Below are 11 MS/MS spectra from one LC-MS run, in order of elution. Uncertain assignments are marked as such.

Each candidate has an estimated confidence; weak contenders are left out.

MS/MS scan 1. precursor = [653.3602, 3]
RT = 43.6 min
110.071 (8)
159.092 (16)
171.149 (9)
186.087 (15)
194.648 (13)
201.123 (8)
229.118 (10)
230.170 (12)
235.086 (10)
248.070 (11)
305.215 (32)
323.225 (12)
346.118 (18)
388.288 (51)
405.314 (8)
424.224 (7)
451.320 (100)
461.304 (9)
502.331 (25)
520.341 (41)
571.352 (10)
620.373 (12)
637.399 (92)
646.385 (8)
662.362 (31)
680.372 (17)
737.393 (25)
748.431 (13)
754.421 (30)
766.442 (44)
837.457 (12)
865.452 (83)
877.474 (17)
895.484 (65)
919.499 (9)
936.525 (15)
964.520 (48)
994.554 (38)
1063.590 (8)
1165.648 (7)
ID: K(+304.21)SC(+57.02)GQVVEEWK(+304.21) (prob. 0.98)
Calculated mass: 1957.0588 Da
Order taken from the database: K1-S2
Peak identities: Imm-W = 159.092, int. GQ = 186.087, int. VE-CO = 201.123, int. VE = 229.118, int. SC(+57.02) = 248.070, whole tag = 305.215, int. C(+57.02)GQ = 346.118, a1+ = 405.314, b5-H2O++ = 424.224, y1+ = 451.320, b2-H2O+ = 502.331, b2+ = 520.341, y2-NH3+ = 620.373, y2+ = 637.399, b3-H2O+ = 662.362, b3+ = 680.372, b4+ = 737.393, y3-H2O+ = 748.431, y3+ = 766.442, a5+ = 837.457, b5+ = 865.452, y4-H2O+ = 877.474, y4+ = 895.484, a6+ = 936.525, b6+ = 964.520, y5+ = 994.554, b7+ = 1063.590

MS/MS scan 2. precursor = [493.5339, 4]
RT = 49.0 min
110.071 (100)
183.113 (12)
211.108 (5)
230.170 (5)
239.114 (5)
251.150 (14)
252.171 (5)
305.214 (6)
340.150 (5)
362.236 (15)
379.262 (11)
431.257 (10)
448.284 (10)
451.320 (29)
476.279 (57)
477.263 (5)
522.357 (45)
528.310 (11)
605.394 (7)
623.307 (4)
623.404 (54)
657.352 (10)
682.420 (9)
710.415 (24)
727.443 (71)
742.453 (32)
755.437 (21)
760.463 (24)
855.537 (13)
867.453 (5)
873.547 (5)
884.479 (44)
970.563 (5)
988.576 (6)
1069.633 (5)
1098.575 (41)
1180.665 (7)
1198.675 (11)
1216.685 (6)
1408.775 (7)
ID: (+304.21)-GNPT(-18.01)VEVDLHTAK(+304.21) (prob. 0.55) or (+304.21)-GNPTVE(-18.01)VDLHTAK(+304.21) (prob. 0.25) or something unlisted (prob. 0.20)
Peak identities under the best match: Imm-H = 110.071, int. T(-18.01)V = 183.113, int. HT = 239.114, int. LH = 251.150, whole tag = 305.214, b1+ = 362.236, a2+ = 448.284, y1+ = 451.320, b2+ = 476.279, y2+ = 522.357, y3-H2O+ = 605.394, int. PT(-18.01)VEVD = 623.307, y3+ = 623.404, a5+ = 727.443, y4-H2O+ = 742.453, b5+ = 755.437, y4+ = 760.463, y5-H2O+ = 855.537, b6-NH3+ = 867.453, y5+ = 873.547, b6+ = 884.479, y6-H2O+ = 970.563, y6+ = 988.576, y7-H2O+ = 1069.633, b8+ = 1098.575, y8-H2O+ = 1198.675, y8+ = 1216.685

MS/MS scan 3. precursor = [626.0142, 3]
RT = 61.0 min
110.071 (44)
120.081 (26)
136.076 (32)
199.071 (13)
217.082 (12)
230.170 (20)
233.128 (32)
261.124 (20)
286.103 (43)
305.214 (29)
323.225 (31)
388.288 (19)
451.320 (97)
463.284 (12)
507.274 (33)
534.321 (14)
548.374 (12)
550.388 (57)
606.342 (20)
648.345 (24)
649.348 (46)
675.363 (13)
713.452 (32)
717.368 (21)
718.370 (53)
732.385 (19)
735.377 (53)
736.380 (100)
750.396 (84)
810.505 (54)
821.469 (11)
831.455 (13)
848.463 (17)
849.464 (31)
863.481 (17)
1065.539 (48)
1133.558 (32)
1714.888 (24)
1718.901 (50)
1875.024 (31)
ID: (+304.21)-SDVSGLSDPYVK(+304.21) via the M+1 peak (prob. 0.90)
Calculated mass: 1874.0282 Da
Order taken from the database: S1-D2, S4-G5, S7-D8
Peak identities: Imm-Y = 136.076, whole tag = 305.214, y1+ = 451.320, b2+ = 507.274, y2+ = 550.388, b3+ = 606.342, b4-H2O+ = 675.363, y3+ = 713.452, b5-H2O+ = 732.385, b5+ = 750.396, y4+ = 810.505, b6+ = 863.481, b8+ = 1065.539, precursor+ = 1875.024

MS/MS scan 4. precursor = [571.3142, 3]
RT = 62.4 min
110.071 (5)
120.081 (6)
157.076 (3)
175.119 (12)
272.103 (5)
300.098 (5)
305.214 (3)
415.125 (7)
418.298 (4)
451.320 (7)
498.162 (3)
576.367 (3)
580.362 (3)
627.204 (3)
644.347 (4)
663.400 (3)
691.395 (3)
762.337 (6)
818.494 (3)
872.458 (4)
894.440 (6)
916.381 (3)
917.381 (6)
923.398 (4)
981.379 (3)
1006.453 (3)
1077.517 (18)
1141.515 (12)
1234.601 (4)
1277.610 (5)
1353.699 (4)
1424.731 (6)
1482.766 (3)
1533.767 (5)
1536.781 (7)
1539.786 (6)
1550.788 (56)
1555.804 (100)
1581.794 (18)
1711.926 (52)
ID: (+304.21)-IASLEVENQNLR + a sodium ion in place of a proton (+21.982 Da) (site open) (prob. 0.40) or something unlisted (prob. 0.60)
Peak identities: y1+ = 175.119, whole tag = 305.214, b1+ = 418.298, b3+ = 576.367, y5+ = 644.347, y7+ = 872.458, y8-NH3+ = 1006.453, y11-NH3+ = 1277.610, b10+ = 1424.731, precursor+ = 1711.926

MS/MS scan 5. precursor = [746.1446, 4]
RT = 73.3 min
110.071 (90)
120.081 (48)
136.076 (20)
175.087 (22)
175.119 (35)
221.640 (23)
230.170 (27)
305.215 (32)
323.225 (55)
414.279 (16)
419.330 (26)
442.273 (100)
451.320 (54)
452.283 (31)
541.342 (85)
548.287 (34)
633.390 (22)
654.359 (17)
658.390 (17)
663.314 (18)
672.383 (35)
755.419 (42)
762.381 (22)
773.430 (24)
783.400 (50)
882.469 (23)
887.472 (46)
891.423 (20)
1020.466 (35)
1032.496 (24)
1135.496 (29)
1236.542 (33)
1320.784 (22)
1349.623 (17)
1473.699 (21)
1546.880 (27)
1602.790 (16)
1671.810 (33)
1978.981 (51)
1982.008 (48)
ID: (+304.21)-YPEWLQSHQESIPPEQFEK(+304.21) via the M+1 peak (prob. 0.30) or (+304.21)-EIPHVPLYAC(+57.02)ELC(+57.02)ANVMHVIRR (prob. 0.15) or something unlisted (prob. 0.55)
Peak identities under the best match: Imm-H = 110.071, Imm-F = 120.081, Imm-Y = 136.076, whole tag = 305.215, y1+ = 451.320, b10+ = 1602.790, b11-H2O+ = 1671.810, b14-H2O+ = 1978.981

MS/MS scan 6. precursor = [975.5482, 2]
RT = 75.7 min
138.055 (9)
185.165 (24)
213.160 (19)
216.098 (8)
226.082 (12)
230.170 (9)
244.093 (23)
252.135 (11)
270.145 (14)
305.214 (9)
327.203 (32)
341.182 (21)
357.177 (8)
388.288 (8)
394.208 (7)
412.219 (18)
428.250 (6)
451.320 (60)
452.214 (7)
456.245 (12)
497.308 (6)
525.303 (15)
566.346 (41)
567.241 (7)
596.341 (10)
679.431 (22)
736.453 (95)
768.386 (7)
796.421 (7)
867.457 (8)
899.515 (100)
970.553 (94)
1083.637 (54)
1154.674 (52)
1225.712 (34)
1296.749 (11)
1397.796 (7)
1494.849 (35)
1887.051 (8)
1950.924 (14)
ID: VINEPTAAALAYGLDK(+304.21) (prob. 0.99)
Calculated mass: 1949.0794 Da
Order taken from the database: V1-I2
Peak identities: a2+ = 185.165, b2+ = 213.160, int. NE-CO = 216.098, int. NE-H2O = 226.082, int. NE = 244.093, int. PTA-H2O = 252.135, int. PTA = 270.145, whole tag = 305.214, b3+ = 327.203, int. PTAA = 341.182, int. INE = 357.177, int. PTAAA = 412.219, a4+ = 428.250, y1+ = 451.320, b4+ = 456.245, int. PTAAAL = 525.303, y2+ = 566.346, y3+ = 679.431, y4+ = 736.453, b8+ = 796.421, b9+ = 867.457, y5+ = 899.515, y6+ = 970.553, y7+ = 1083.637, y8+ = 1154.674, y9+ = 1225.712, y10+ = 1296.749, y11+ = 1397.796, y12+ = 1494.849

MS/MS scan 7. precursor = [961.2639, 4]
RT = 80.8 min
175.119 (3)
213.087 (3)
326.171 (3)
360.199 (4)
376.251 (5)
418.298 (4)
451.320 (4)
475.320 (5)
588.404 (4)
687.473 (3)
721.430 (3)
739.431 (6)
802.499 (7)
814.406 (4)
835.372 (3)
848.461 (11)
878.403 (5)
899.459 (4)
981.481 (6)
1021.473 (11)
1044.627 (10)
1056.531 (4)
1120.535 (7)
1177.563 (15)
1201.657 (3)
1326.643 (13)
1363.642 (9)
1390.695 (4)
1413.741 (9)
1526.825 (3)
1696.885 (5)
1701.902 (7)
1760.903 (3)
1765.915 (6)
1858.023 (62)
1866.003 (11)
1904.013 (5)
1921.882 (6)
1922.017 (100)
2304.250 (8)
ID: (+304.21)-YASIC(+57.02)QQNGIVPIVEPEILPDGDH(+57.02)DLK(+304.21)R (prob. 0.35) or something unlisted (prob. 0.65)
Peak identities: y1+ = 175.119, b4+ = 739.431, b5+ = 899.459, y7+ = 1201.657, b9+ = 1326.643, y9+ = 1413.741, y10+ = 1526.825, y13+ = 1866.003, y17+ = 2304.250

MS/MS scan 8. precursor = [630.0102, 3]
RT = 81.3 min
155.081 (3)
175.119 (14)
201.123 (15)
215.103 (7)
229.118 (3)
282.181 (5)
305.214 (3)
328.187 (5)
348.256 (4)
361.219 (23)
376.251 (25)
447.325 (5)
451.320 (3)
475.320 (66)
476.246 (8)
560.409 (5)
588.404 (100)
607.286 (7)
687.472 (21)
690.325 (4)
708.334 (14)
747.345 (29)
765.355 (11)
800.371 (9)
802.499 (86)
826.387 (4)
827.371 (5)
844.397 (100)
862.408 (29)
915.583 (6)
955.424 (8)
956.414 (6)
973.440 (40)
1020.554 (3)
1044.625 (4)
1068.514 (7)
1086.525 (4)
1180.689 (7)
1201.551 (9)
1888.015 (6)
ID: (+304.21)-AVLVDLEPGT(-18.01)MDSVR (prob. 0.45) or something unlisted (prob. 0.55)
Peak identities: int. PG = 155.081, y1+ = 175.119, int. DL-CO = 201.123, int. VD = 215.103, int. DL = 229.118, whole tag = 305.214, int. LVD = 328.187, a1+ = 348.256, y3+ = 361.219, b1+ = 376.251, a2+ = 447.325, b2+ = 475.320, y4+ = 476.246, a3+ = 560.409, b3+ = 588.404, y5+ = 607.286, b4+ = 687.472, y6+ = 690.325, y7+ = 747.345, b5+ = 802.499, y8-H2O+ = 826.387, y8-NH3+ = 827.371, y8+ = 844.397, b6+ = 915.583, y9-H2O+ = 955.424, y9-NH3+ = 956.414, y9+ = 973.440, b7+ = 1044.625, y10-H2O+ = 1068.514, y10+ = 1086.525, b9-H2O+ = 1180.689, y11+ = 1201.551, precursor+ = 1888.015

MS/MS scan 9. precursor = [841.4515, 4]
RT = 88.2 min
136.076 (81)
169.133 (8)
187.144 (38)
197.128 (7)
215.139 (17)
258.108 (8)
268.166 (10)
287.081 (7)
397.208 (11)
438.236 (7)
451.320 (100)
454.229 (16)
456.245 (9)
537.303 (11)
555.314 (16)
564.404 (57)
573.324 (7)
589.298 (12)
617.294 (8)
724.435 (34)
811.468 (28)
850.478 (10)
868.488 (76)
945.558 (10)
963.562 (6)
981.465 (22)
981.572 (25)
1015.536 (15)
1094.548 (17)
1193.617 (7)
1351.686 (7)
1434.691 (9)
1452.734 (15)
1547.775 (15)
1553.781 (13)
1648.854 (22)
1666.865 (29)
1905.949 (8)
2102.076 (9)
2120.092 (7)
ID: TLTGTVIDSGDGVTHVIPVAEGYVIGSC(+57.02)IK(+304.21) (prob. 0.90)
Calculated mass: 3361.7764 Da
Order taken from the database: T1-L2, T3-V6, I7-V16, P18-G22, Y23-V24
Peak identities: Imm-Y = 136.076, a2+ = 187.144, b2-H2O+ = 197.128, b2+ = 215.139, int. AEG = 258.108, int. PVA = 268.166, int. PVAE = 397.208, y1+ = 451.320, int. PVAEG = 454.229, b5-H2O+ = 456.245, b6-H2O+ = 555.314, y2+ = 564.404, b6+ = 573.324, int. PVAEGY = 617.294, y3+ = 724.435, y4+ = 811.468, y5-H2O+ = 850.478, y5+ = 868.488, y6-H2O+ = 963.562, y6+ = 981.572, b16+ = 1553.781, b17-H2O+ = 1648.854, b17+ = 1666.865, b22-H2O+ = 2102.076, b22+ = 2120.092

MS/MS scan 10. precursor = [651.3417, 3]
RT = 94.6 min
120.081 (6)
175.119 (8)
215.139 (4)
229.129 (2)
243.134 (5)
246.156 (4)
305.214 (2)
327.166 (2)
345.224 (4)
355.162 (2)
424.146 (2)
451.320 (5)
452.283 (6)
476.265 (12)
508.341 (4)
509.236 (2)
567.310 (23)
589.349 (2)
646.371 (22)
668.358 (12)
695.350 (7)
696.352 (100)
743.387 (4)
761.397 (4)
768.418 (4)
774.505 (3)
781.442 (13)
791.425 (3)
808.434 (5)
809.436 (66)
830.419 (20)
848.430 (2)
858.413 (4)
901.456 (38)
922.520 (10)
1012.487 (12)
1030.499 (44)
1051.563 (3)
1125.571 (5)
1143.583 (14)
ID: unknown

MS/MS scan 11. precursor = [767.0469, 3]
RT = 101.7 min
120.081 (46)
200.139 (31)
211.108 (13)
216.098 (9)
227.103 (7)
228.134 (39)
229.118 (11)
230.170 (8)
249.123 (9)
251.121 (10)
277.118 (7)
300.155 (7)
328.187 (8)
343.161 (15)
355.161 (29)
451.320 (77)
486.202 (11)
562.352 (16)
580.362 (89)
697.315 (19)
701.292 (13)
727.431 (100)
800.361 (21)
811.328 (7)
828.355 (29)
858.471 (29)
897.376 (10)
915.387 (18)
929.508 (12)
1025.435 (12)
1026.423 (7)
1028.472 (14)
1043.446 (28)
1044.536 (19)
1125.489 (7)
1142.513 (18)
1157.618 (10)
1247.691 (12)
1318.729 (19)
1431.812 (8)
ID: NLDPEQMSQVLDAMFEK(+304.21) (prob. 0.99)
Calculated mass: 2298.1197 Da
Order taken from the database: N1-L2, P4-Q6
Peak identities: Imm-F = 120.081, a2+ = 200.139, b2-NH3+ = 211.108, int. SQ = 216.098, int. PE = 227.103, b2+ = 228.134, int. LD = 229.118, int. FE-CO = 249.123, int. FE = 277.118, int. LDA = 300.155, int. VLD = 328.187, b3+ = 343.161, int. PEQ = 355.161, y1+ = 451.320, int. PEQM = 486.202, y2-H2O+ = 562.352, y2+ = 580.362, b6+ = 697.315, int. PEQMSQ = 701.292, y3+ = 727.431, a7+ = 800.361, b7-NH3+ = 811.328, b7+ = 828.355, y4+ = 858.471, b8-H2O+ = 897.376, b8+ = 915.387, y5+ = 929.508, b9-H2O+ = 1025.435, b9-NH3+ = 1026.423, b9+ = 1043.446, y6+ = 1044.536, b10-NH3+ = 1125.489, b10+ = 1142.513, y7+ = 1157.618

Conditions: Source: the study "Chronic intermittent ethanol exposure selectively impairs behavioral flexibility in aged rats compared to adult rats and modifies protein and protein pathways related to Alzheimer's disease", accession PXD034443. Taxonomy: Rattus norvegicus. Sample details: material: hippocampus; time: young adult (8 weeks old at start); tmt mix: ethanol gavage and water gavage rats; fraction: 22. Protein cleavage by trypsin. The mass spectrometer used for acquisition was Q Exactive HF.